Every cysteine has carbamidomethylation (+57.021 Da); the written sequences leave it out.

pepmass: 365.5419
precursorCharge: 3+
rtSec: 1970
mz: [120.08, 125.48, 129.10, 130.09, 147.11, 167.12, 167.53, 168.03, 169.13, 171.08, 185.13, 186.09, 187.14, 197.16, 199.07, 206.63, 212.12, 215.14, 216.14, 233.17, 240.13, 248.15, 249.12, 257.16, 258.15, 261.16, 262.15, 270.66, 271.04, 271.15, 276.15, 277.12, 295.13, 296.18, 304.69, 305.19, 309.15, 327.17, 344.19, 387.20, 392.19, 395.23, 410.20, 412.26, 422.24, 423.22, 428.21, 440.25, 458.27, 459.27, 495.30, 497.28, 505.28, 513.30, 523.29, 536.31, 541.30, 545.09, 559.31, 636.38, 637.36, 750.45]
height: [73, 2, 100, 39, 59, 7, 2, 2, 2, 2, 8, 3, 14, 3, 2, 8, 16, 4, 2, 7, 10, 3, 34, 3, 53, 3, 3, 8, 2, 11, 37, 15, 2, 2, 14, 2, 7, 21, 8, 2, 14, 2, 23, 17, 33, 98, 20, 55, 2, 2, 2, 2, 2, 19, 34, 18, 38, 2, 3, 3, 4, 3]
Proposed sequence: ESKITIFEK
Estimated probability: 99%
PTMs: none
Theoretical neutral mass: 1093.6019 Da
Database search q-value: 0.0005
Precursor neutral mass: 1093.604 Da
Stretches of unproven order: E1-K3
Peak assignments: 129.10 (y1-H2O), 423.22 (y3), 120.08 (imm(F)), 147.11 (y1), 440.25 (b4-H2O), 258.15 (y2-H2O), 130.09 (y1-NH3), 541.30 (b5-H2O), 276.15 (y2), 249.12 (FE-CO internal), 327.17 (b3-H2O), 536.31 (y4), 212.12 (y3++), 277.12 (FE internal), 187.14 (IT-CO internal), 271.15 (b5-H2O++), 233.17 (IF-CO internal), 215.14 (IT internal), 637.36 (y5), 750.45 (y6), 261.16 (IF internal), 559.31 (b5), 216.14 (SK internal), 199.07 (b2-H2O), 458.27 (b4)

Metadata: The origin of the sample is Bos taurus. Sample conditions: material: lens cortex (laser capture microdissected). The peptides come from proteins digested with trypsin. For these measurements the instrument was Q Exactive Plus and fragmentation was done by HCD.